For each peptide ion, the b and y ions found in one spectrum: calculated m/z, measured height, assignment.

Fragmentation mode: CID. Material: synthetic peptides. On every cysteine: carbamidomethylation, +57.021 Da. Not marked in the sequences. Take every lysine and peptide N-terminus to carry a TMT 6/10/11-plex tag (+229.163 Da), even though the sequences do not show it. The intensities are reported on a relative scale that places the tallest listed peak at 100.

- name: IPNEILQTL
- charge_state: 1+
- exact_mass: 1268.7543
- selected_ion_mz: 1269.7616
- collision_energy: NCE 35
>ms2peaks
{554.350, 5} <b3>
{683.393, 50} <b4>
{796.477, 72} <b5>
{909.561, 78} <b6>
{927.515, 62} <y8>
{1037.619, 100} <b7>
{1138.667, 59} <b8>

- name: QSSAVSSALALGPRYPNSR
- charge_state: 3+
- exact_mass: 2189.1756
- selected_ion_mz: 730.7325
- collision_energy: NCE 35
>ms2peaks
{262.151, 3} <y2>
{358.229, 14} <b1>
{376.194, 13} <y3>
{445.261, 10} <b2>
{473.247, 29} <y4>
{530.288, 7} <y9 2+>
{532.293, 9} <b3>
{565.807, 7} <y10 2+>
{603.330, 39} <b4>
{622.349, 4} <y11 2+>
{636.310, 17} <y5>
{657.867, 10} <y12 2+>
{701.383, 23} <y13 2+>
{702.398, 41} <b5>
{744.900, 12} <y14 2+>
{777.944, 10} <b14 2+>
{789.430, 10} <b6>
{792.411, 6} <y6>
{794.434, 13} <y15 2+>
{829.952, 20} <y16 2+>
{859.475, 17} <b15 2+>
{873.468, 41} <y17 2+>
{876.462, 7} <b7>
{889.464, 4} <y7>
{908.002, 19} <b16 2+>
{916.984, 100} <y18 2+>
{946.485, 7} <y8>
{947.500, 29} <b8>
{965.023, 12} <b17 2+>
{1008.539, 45} <b18 2+>
{1059.569, 3} <y9>
{1060.584, 12} <b9>
{1130.607, 3} <y10>
{1131.621, 12} <b10>
{1244.705, 4} <b11>
{1301.726, 4} <b12>

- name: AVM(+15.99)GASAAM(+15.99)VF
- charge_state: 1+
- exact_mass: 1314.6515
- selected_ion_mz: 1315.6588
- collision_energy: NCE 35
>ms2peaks
{400.276, 4} <b2>
{483.227, 5} <y4>
{547.311, 9} <b3>
{604.333, 6} <b4>
{675.370, 17} <b5>
{762.402, 18} <b6>
{769.355, 21} <y8>
{833.439, 36} <b7>
{904.476, 65} <b8>
{916.390, 6} <y9>
{1015.459, 4} <y10>
{1051.511, 57} <b9>
{1150.580, 100} <b10>

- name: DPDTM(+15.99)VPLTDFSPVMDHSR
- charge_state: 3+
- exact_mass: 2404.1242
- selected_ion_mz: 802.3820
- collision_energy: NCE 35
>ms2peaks
{262.151, 1} <y2>
{345.197, 7} <b1>
{372.677, 1} <y6 2+>
{399.210, 9} <y3>
{421.203, 12} <y7 2+>
{442.250, 2} <b2>
{464.719, 3} <y8 2+>
{514.237, 8} <y4>
{538.253, 8} <y9 2+>
{557.277, 13} <b3>
{595.767, 3} <y10 2+>
{645.277, 11} <y5>
{646.290, 13} <y11 2+>
{658.325, 7} <b4>
{702.832, 4} <y12 2+>
{744.346, 9} <y6>
{751.359, 69} <y13 2+>
{805.360, 11} <b5>
{841.398, 65} <y7>
{874.411, 3} <y15 2+>
{904.428, 100} <b6>
{924.935, 11} <y16 2+>
{928.431, 32} <y8>
{982.448, 2} <y17 2+>
{1001.481, 1} <b7>
{1030.974, 5} <y18 2+>
{1072.498, 7} <b17 2+>
{1075.499, 15} <y9>
{1114.565, 11} <b8>
{1116.014, 12} <b18 2+>
{1190.526, 12} <y10>
{1215.613, 3} <b9>
{1291.574, 12} <y11>
{1330.640, 7} <b10>
{1404.658, 2} <y12>
{1477.708, 2} <b11>
{1501.710, 11} <y13>
{1564.740, 4} <b12>

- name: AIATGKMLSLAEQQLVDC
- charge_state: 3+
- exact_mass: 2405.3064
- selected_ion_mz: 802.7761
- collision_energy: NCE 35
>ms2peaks
{294.075, 9} <y2>
{393.144, 2} <y3>
{500.831, 1} <b6 2+>
{506.228, 3} <y4>
{566.352, 2} <b7 2+>
{622.894, 9} <b8 2+>
{634.286, 16} <y5>
{666.410, 7} <b9 2+>
{722.952, 9} <b10 2+>
{758.470, 11} <b11 2+>
{762.345, 5} <y6>
{822.992, 14} <b12 2+>
{887.021, 18} <b13 2+>
{891.388, 3} <y7>
{951.050, 19} <b14 2+>
{962.425, 3} <y8>
{1007.592, 28} <b15 2+>
{1053.560, 1} <y17 2+>
{1057.126, 100} <b16 2+>
{1114.640, 16} <b17 2+>
{1162.541, 1} <y10>

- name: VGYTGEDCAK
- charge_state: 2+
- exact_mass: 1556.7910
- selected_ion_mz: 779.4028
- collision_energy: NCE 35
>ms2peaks
{329.239, 15} <b1>
{376.276, 20} <y1>
{386.260, 15} <b2>
{447.313, 7} <y2>
{549.323, 18} <b3>
{607.344, 100} <y3>
{650.371, 16} <b4>
{707.393, 8} <b5>
{722.370, 26} <y4>
{836.435, 16} <b6>
{908.435, 30} <y6>
{951.462, 92} <b7>
{1009.482, 28} <y7>
{1111.493, 7} <b8>
{1172.546, 7} <y8>
{1182.530, 8} <b9>
{1229.567, 48} <y9>

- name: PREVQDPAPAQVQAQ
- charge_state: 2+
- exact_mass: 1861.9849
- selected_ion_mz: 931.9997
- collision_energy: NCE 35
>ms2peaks
{483.324, 1} <b2>
{573.299, 1} <y5>
{612.367, 2} <b3>
{645.854, 1} <b10 2+>
{709.883, 11} <b11 2+>
{711.435, 2} <b4>
{741.389, 15} <y7>
{759.417, 9} <b12 2+>
{823.447, 27} <b13 2+>
{839.494, 7} <b5>
{858.965, 27} <b14 2+>
{909.479, 53} <y9>
{954.521, 100} <b6>
{1024.506, 2} <y10>
{1122.610, 20} <b8>
{1290.700, 3} <b10>
{1418.759, 3} <b11>
{1517.827, 4} <b12>

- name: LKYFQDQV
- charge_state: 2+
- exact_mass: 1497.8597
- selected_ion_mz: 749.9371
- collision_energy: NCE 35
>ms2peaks
{343.254, 2} <b1>
{505.826, 4} <b4 2+>
{569.855, 6} <b5 2+>
{578.814, 2} <y7 2+>
{627.368, 100} <b6 2+>
{636.299, 3} <y5>
{691.398, 33} <b7 2+>
{700.512, 14} <b2>
{863.576, 2} <b3>
{1010.644, 2} <b4>
{1138.703, 2} <b5>
{1156.620, 3} <y7>
{1253.729, 2} <b6>

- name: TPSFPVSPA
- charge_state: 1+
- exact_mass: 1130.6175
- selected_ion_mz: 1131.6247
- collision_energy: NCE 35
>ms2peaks
{331.218, 4} <b1>
{470.261, 11} <y5>
{515.303, 10} <b3>
{617.329, 6} <y6>
{662.371, 63} <b4>
{759.424, 5} <b5>
{801.414, 37} <y8>
{858.492, 47} <b6>
{945.524, 100} <b7>
{1042.577, 7} <b8>

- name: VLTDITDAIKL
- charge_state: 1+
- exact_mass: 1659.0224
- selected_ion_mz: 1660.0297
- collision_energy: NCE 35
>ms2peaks
{489.360, 6} <y2>
{543.370, 2} <b3>
{602.444, 5} <y3>
{658.397, 22} <b4>
{673.481, 37} <y4>
{771.481, 11} <b5>
{788.508, 6} <y5>
{872.529, 6} <b6>
{889.556, 11} <y6>
{987.556, 54} <b7>
{1002.640, 24} <y7>
{1058.593, 39} <b8>
{1117.667, 5} <y8>
{1171.677, 47} <b9>
{1218.714, 8} <y9>
{1331.798, 15} <y10>
{1528.935, 100} <b10>

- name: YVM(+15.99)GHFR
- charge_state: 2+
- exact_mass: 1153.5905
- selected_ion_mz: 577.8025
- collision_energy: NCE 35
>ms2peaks
{175.119, 44} <y1>
{258.638, 3} <y4 2+>
{322.187, 26} <y2>
{332.155, 9} <y5 2+>
{393.234, 88} <b1>
{417.212, 41} <b5 2+>
{459.246, 42} <y3>
{490.747, 78} <b6 2+>
{492.302, 69} <b2>
{516.268, 100} <y4>
{639.337, 22} <b3>
{663.303, 32} <y5>
{696.359, 15} <b4>
{762.372, 59} <y6>
{833.418, 47} <b5>
{980.486, 64} <b6>

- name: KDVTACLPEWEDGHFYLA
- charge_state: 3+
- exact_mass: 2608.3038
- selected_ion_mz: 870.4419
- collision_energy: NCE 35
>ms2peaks
{351.731, 27} <b2 2+>
{401.265, 5} <b3 2+>
{451.789, 9} <b4 2+>
{487.308, 18} <b5 2+>
{567.323, 64} <b6 2+>
{623.865, 64} <b7 2+>
{672.391, 9} <b8 2+>
{682.301, 9} <y11 2+>
{702.455, 5} <b2>
{707.351, 9} <y6>
{736.913, 36} <b9 2+>
{822.378, 9} <y7>
{829.952, 14} <b10 2+>
{894.474, 23} <b11 2+>
{902.571, 5} <b4>
{951.987, 100} <b12 2+>
{973.608, 5} <b5>
{980.498, 82} <b13 2+>
{1049.027, 18} <b14 2+>
{1122.562, 5} <b15 2+>
{1133.639, 5} <b6>
{1137.500, 9} <y9>
{1204.093, 5} <b16 2+>
{1246.723, 23} <b7>
{1363.595, 27} <y11>

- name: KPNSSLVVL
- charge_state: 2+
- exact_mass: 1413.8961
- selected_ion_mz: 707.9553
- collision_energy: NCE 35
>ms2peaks
{486.798, 6} <b5 2+>
{543.340, 36} <b6 2+>
{587.428, 7} <b1>
{592.874, 100} <b7 2+>
{642.408, 86} <b8 2+>
{828.483, 3} <y8>
{1085.672, 2} <b6>
{1184.740, 2} <b7>